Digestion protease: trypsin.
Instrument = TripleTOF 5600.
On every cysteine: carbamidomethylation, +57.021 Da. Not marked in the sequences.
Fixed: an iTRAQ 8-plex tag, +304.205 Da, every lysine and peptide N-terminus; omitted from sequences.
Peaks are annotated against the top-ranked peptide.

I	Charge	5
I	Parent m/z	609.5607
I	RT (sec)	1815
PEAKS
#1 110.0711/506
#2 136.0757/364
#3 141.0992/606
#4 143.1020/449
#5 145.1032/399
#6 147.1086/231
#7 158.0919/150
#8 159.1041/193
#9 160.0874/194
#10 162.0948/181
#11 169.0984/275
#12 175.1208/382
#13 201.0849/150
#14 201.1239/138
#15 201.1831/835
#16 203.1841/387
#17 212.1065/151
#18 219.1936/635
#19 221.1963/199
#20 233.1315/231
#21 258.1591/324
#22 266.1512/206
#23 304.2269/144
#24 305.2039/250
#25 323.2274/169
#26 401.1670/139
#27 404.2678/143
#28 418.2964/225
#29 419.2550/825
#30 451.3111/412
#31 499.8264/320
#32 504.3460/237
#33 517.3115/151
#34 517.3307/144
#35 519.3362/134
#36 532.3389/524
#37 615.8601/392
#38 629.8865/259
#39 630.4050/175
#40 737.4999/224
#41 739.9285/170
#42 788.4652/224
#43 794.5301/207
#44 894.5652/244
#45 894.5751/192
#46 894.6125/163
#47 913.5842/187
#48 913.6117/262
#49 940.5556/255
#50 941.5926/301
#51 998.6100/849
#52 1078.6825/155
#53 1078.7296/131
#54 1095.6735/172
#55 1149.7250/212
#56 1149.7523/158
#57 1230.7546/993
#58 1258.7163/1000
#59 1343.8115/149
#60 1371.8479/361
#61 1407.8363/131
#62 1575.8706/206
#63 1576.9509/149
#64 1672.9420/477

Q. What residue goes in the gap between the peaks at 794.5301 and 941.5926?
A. The interval measures 147.0625 and matches phenylalanine (F), residue mass 147.0684.

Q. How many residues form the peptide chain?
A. Number of residues: 20.

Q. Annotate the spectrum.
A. 136.0757 imm Y, 158.0919 y1-NH3, 175.1208 y1, 401.1670 internal AEEA, 404.2678 y4(2+), 737.4999 b1, 739.9285 y11(2+), 788.4652 y12(2+), 794.5301 b2, 894.5652 y5, 913.6117 a3, 941.5926 b3, 998.6100 b4, 1078.6825 y7, 1095.6735 b5, 1149.7250 y8, 1258.7163 b6, 1371.8479 b7, 1407.8363 y10, 1575.8706 y12, 1672.9420 y13

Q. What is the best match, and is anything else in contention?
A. KGFGPYLPPAEEAAISSLKR [99%]

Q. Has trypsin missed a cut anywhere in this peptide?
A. 2 skipped, after K1 and K19.

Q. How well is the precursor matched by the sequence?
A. Using the theoretical m/z of 609.5600, one obtains an error of +1.2 ppm.

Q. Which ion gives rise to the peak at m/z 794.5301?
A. The signal at m/z 794.5301 corresponds to b2, namely the first 2 residues (KG), charge 1+.

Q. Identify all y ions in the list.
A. y1, y4, y5, y7, y8, y10, y11, y12 and y13.